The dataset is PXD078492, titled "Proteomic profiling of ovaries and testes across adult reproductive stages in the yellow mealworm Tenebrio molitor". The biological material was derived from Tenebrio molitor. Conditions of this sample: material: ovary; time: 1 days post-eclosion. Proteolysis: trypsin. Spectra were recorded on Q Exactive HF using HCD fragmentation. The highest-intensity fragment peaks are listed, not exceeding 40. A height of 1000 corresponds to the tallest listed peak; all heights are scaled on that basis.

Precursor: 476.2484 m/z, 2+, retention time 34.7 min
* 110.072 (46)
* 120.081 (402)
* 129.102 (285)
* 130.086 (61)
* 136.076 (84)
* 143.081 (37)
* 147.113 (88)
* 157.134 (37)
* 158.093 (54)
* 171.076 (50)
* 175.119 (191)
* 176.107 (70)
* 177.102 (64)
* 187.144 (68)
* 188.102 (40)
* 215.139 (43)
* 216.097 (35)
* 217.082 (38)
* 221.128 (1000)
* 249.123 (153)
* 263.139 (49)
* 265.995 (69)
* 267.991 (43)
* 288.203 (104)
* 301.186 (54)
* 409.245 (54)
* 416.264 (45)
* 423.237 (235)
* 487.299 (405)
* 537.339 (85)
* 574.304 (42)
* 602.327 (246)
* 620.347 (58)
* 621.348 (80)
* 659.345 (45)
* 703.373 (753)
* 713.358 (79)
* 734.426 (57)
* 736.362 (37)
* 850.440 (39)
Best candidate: TFTDAQLR
Confidence: 99%
Lower-ranked matches: none in contention
Modified residues: none; Chemical formula: C41H66N12O14; Calculated mass: 950.4821 Da; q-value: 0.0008; Source protein: Calponin-homology (CH) domain-containing protein (GEV33_008924, A0A8J6HGR7); Protein positions: 132-139; Taxon: Tenebrio molitor; Measured neutral mass: 950.482 Da; Residues whose order the peaks leave open: none
Interpreted peaks: 175.12 [y1] | 288.20 [y2] | 416.26 [y3] | 487.30 [y4] | 602.33 [y5] | 703.37 [y6] | 850.44 [y7] | 249.12 [b2] | 158.09 [y1-NH3] | 221.13 [a2] | 217.08 [int(TD)] | 120.08 [imm(F)]